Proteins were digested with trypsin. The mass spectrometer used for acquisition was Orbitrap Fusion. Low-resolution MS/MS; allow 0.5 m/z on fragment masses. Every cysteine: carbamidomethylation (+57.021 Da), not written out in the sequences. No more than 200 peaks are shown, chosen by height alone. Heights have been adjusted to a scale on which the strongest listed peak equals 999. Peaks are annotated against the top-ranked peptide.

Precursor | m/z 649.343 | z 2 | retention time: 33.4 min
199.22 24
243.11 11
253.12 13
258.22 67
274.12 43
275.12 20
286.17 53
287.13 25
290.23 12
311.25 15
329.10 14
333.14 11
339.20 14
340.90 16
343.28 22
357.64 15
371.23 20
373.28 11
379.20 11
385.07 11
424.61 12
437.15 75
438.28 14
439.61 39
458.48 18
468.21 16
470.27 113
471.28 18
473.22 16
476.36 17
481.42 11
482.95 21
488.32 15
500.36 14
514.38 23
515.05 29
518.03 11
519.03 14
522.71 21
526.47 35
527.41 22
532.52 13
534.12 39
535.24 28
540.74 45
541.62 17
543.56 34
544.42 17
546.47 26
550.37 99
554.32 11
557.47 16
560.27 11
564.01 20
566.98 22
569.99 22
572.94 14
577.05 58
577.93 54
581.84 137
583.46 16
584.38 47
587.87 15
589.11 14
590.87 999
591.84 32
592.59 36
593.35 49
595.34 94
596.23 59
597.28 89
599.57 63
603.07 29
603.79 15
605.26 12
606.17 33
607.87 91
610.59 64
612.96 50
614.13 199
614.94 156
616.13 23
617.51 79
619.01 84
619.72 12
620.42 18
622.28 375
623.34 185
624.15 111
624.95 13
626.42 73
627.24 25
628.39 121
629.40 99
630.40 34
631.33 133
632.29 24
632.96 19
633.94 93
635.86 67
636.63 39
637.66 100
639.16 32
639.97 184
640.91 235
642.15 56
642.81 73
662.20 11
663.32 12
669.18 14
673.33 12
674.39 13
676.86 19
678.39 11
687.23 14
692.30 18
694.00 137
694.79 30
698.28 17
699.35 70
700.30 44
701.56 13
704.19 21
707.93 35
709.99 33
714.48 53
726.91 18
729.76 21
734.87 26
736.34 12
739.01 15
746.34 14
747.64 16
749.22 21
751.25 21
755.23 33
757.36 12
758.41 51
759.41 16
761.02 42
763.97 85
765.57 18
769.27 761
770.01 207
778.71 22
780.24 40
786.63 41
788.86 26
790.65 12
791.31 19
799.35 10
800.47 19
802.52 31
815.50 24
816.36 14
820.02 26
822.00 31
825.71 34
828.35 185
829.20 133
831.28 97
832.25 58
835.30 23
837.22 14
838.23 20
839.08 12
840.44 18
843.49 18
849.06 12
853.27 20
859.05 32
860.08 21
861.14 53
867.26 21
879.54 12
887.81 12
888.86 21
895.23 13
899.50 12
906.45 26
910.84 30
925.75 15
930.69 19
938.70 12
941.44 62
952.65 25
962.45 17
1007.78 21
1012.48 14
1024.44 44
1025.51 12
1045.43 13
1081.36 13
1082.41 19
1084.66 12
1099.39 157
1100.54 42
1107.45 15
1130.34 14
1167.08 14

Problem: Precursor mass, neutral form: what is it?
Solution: The value is 1296.671 Da, the product of (m/z − 1.00728) and 2.

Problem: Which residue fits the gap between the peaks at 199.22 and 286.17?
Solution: The difference is 86.95, which corresponds to serine (S), residue mass 87.03.

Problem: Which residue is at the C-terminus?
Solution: The residue is valine (V).

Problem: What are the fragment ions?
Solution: [(199.22, "b2+"), (258.22, "a3+"), (274.12, "y2+"), (286.17, "b3+"), (437.15, "y3+"), (438.28, "y3+ 13C"), (470.27, "b5+"), (471.28, "b5+ 13C"), (550.37, "y9++"), (584.38, "y4+"), (590.87, "b10++ or y10-H2O++"), (699.35, "y5+"), (714.48, "b7+"), (828.35, "y6+"), (941.44, "y7+"), (1024.44, "b9+"), (1025.51, "b9+ 13C"), (1099.39, "y9+"), (1100.54, "y9+ 13C")]

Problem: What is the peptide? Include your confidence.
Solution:
#1 VVSAIEDFYRV | near certain, 99%

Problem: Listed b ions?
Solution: b2, b3, b5, b7 and b9.

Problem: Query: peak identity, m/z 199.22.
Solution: The peak at m/z 199.22 is b2+: the first 2 residues (VV), charge 1+.

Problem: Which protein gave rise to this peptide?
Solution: dTDP-4-amino-4,6-dideoxy-D-glucose transaminase (B2M23_10795, A0AAC9QUS7), residues 366 to 376; it is shared, with other genes numbering 1.